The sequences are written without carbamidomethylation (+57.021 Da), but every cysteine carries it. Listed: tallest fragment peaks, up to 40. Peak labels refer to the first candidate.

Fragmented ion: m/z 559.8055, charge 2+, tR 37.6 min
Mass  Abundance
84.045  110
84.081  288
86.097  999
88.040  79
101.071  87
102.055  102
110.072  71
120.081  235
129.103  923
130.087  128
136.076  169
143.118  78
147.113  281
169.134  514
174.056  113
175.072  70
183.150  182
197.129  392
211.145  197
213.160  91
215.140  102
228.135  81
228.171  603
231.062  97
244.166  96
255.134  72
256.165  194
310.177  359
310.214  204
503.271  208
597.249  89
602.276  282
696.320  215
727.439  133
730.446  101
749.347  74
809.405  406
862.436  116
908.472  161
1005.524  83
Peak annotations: 147.113 -> y(1); 310.177 -> y(2); 597.249 -> y(5); 696.320 -> y(6); 809.405 -> y(7); 908.472 -> y(8); 1005.524 -> y(9); 503.271 -> y(9)^2; 211.145 -> b(2); 310.214 -> b(3); 129.103 -> y(1)-H2O; 130.087 -> y(1)-NH3; 183.150 -> a(2); 169.134 -> internal-PV-CO; 197.129 -> internal-PV; 213.160 -> internal-VL; 84.081 -> Imm-K-NH3; 86.097 -> Imm-L/I; 88.040 -> Imm-D; 136.076 -> Imm-Y
Proposed sequence: IPVLVDGDYK
Est. probability: 99%
Mods: none; Elemental formula: C52H83N11O16; Calculated monoisotopic mass: 1117.6019 Da; Intensity explained: 68%; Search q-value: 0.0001; Precursor neutral mass: 1117.596 Da

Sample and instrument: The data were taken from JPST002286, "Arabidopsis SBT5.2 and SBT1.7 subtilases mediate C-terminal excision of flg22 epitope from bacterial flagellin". Conditions of this sample: organism: Arabidopsis thaliana; strain: Columbia; material: submerged culture medium; genotype: wild type; medium: B5 liquid medium with 1% sucrose; extract: Lys-C/trypsin digest. Peptides were generated by digestion with trypsin. Measured on Q Exactive (HCD).